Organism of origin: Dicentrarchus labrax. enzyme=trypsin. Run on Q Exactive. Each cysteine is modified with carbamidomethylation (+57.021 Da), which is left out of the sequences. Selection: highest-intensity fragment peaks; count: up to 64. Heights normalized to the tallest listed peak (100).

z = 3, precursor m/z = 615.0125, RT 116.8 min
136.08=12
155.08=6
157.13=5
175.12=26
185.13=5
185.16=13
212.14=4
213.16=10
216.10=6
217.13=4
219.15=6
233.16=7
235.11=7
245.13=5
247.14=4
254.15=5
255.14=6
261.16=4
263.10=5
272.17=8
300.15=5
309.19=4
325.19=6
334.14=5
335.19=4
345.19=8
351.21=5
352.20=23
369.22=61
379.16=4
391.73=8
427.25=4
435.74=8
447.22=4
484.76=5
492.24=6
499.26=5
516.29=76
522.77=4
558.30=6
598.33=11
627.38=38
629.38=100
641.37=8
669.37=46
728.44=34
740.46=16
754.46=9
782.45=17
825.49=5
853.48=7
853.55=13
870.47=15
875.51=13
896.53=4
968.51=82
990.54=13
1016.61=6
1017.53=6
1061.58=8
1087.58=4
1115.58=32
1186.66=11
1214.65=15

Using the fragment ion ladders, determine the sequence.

With m/z 615.0125 and charge 3+, the precursor has a neutral mass of 1842.016 Da.

y series read C-terminus first; origin at water plus a proton (19.018):
y1 175.12: +156.10 = R
y2 272.17: +97.05 = P
y3 369.22: +97.05 = P
y4 516.29: +147.07 = F
y5 629.38: +113.09 = L/I
y6 728.44: +99.06 = V
y7 875.51: +147.07 = F
y8 990.54: +115.03 = D
y9 1061.58: +71.04 = A
Final y -> MH+: 781.44 = unidentified residues

b ions, from the N-terminus, starting at a proton (1.007):
b 345.19: +344.18 = unidentified residues
b 499.26: +154.07 = perhaps G + P (order unknown)
b 598.33: +99.07 = V
b 669.37: +71.04 = A
b 782.45: +113.08 = L/I
b 853.48: +71.03 = A
b 968.51: +115.03 = D
b 1115.58: +147.07 = F
b 1214.65: +99.07 = V

Reading, N- to C-terminus: [344.18 Da][154.07 Da]VALADFVLFPPR (unresolved stretches are given as masses). L stands for leucine or isoleucine, which have the same mass.

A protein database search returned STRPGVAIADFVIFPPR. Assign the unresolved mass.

STR accounts for the 344.18 gap (calc. 344.181).
PG accounts for the 154.07 gap (calc. 154.074).
Its calculated mass is 1842.015 Da, and the precursor gives 1842.016.

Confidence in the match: confident, 99%
Identified fragments: PG internal 155.08, AI-CO internal 157.13, y1 175.12, AI internal 185.13, VI-CO internal 185.16, VI internal 213.16, FP-CO internal 217.13, FV-CO internal 219.15, IF-CO internal 233.16, DF-CO internal 235.11, FP internal 245.13, FV internal 247.14, PGV internal 254.15, y2-NH3 255.14, IF internal 261.16, DF internal 263.10, y2 272.17, IAD internal 300.15, PGVA internal 325.19, ADF internal 334.14, b7 2+ 335.19, b3 345.19, y3-H2O 351.21, y3-NH3 352.20, y3 369.22, b8 2+ 391.73, b9 2+ 427.25, IADF internal 447.22, b10 2+ 484.76, b5 499.26, y4 516.29, b11 2+ 558.30, b6 598.33, y5 629.38, a7 641.37, b7 669.37, y6 728.44, a8 754.46, b8 782.45, a9 825.49, b9 853.48, y7 875.51, b10 968.51, y8 990.54, y9 1061.58, a11 1087.58, b11 1115.58, a12 1186.66, b12 1214.65